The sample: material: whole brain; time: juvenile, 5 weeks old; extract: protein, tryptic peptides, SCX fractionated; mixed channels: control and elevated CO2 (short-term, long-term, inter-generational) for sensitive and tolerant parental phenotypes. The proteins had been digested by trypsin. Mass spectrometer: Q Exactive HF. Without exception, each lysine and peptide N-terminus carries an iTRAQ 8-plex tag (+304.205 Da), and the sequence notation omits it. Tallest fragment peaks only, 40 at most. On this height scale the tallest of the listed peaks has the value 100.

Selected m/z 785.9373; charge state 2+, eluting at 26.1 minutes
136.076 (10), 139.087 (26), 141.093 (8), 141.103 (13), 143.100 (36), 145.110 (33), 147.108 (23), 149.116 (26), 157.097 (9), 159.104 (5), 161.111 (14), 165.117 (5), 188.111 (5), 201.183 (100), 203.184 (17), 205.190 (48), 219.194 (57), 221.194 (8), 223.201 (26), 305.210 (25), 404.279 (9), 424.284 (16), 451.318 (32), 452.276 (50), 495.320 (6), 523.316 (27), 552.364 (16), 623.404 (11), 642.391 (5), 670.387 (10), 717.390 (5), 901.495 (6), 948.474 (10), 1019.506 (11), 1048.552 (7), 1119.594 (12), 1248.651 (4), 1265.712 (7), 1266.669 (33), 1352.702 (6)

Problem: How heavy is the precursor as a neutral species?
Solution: The calculation (m/z − 1.00728) × 2 returns 1569.860 Da.

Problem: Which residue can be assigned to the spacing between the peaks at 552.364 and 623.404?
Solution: Between the peaks lies a gap of 71.040, matching alanine (A), for which the residue mass is 71.037.

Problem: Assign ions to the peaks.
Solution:
136.076 → imm. Y
305.210 → tag ion
424.284 → a1
451.318 → y1
452.276 → b1
495.320 → a2
523.316 → b2
552.364 → y2
623.404 → y3
642.391 → a3
670.387 → b3
901.495 → y5
948.474 → b5
1019.506 → b6
1048.552 → y6
1119.594 → y7

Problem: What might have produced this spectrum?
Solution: FAFDYATK (0.99)

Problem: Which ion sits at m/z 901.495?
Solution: The ion observed at m/z 901.495 is y5. It represents the last 5 residues (DYATK), charge 1+.